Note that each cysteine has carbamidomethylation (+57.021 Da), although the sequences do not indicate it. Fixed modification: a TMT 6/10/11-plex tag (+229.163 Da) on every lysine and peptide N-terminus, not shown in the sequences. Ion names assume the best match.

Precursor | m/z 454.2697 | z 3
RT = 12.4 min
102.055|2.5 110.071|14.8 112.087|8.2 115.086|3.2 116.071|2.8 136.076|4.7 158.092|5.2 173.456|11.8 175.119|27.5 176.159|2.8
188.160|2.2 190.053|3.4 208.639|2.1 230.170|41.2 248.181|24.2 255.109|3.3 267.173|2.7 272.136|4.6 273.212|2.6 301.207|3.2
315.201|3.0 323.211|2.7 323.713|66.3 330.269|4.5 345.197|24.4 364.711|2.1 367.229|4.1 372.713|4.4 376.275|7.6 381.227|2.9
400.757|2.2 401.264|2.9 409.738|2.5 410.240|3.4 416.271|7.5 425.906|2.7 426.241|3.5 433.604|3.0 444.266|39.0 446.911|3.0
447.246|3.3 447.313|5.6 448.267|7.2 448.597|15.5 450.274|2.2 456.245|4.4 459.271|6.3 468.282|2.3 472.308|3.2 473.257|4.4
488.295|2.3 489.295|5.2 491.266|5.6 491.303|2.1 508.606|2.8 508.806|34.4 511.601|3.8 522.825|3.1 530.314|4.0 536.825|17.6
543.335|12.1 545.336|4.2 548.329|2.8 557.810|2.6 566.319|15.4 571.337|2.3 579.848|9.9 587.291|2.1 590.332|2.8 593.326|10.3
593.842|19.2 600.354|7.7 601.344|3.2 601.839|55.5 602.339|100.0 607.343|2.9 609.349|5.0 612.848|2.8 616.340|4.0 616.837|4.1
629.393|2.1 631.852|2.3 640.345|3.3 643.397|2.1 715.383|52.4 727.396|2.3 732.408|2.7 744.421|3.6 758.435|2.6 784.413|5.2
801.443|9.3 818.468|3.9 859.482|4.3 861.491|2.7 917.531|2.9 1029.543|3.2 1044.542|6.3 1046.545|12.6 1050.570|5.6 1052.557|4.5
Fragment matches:
175.119 y1
323.713 y3 2+
381.227 y4 2+
818.468 y5
409.738 y5 2+
917.531 y6
459.271 y6 2+
508.806 y7 2+
345.197 b1
444.266 b2
543.335 b3
600.354 b4
715.383 b5
536.825 b6 2+
593.842 b7 2+
158.092 y1-NH3
272.136 y2-NH3
629.393 y3-NH3
315.201 y3-NH3 2+
744.421 y4-NH3
372.713 y4-NH3 2+
801.443 y5-NH3
416.271 a2
448.267 p-H2O 3+
448.597 p-NH3 3+
472.308 internal KN
530.314 internal GDK
112.087 immonium R-NH3
230.170 whole tag
Sequence: DVVGDKNR - 0.99
Modifications: only the fixed ones; Theoretical neutral mass: 1359.7876 Da; Precursor mass error: -0.2 ppm; Bonds covered: 7 of 7; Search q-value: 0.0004; Taxon: Homo sapiens

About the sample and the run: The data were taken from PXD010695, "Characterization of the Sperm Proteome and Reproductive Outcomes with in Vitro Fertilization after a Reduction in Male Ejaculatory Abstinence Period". The analysed material came from Homo sapiens. The digestion used trypsin. Acquisition details: instrument Orbitrap Fusion, fragmentation HCD.